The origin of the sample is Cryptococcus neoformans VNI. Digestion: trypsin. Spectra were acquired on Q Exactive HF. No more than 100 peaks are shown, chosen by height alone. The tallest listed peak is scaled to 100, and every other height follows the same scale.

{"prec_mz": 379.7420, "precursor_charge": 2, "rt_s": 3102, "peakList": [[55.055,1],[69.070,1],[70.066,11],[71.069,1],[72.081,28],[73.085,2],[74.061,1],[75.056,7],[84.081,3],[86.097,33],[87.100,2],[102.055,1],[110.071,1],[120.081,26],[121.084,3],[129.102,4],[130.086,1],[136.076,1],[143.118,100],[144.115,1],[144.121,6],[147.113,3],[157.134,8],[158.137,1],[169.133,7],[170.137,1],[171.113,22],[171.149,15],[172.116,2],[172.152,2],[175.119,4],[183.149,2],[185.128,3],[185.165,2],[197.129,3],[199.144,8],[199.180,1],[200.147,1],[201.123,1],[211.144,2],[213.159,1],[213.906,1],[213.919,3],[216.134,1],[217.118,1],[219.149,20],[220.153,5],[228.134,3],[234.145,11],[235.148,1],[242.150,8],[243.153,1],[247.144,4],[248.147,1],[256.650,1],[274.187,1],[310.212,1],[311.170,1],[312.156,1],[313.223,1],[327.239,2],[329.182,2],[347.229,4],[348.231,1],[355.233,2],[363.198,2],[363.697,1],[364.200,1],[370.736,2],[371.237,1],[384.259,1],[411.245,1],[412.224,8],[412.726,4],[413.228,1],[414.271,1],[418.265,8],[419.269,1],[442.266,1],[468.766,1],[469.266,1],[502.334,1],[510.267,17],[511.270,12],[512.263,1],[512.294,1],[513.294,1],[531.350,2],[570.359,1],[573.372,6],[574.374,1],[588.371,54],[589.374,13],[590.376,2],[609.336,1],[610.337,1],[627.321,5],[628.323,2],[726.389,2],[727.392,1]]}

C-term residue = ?
It is lysine (K).

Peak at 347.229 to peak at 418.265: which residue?
The residue mass of alanine (A) is 71.037, which matches the gap of 71.036.

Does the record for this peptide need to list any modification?
No modification to report.

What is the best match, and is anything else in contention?
GIGLAISK (almost certain)

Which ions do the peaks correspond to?
* 147.113 = y1
* 234.145 = y2
* 347.229 = y3
* 418.265 = y4
* 531.350 = y5
* 588.371 = y6
* 171.113 = b2
* 228.134 = b3
* 129.102 = y1-18
* 130.086 = y1-17
* 216.134 = y2-18
* 217.118 = y2-17
* 201.123 = y4-17^2+
* 570.359 = y6-18
* 143.118 = a2
* 370.736 = precursor-18^2+
* 157.134 = LA-28 internal
* 185.128 = LA internal
* 242.150 = GLA internal
* 355.233 = IGLA internal
* 84.081 = imm. K-17
* 86.097 = imm. L/I
* 87.100 = imm. L/I iso1
* 144.121 = a2 iso1
* 158.137 = LA-28 internal iso1
* 172.116 = b2 iso1
* 235.148 = y2 iso1
* 243.153 = GLA internal iso1
* 348.231 = y3 iso1
* 371.237 = precursor-18^2+ iso1
* 419.269 = y4 iso1
* 589.374 = y6 iso1
* 590.376 = y6 iso2

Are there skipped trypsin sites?
None.

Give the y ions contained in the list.
y1, y2, y3, y4, y5 and y6.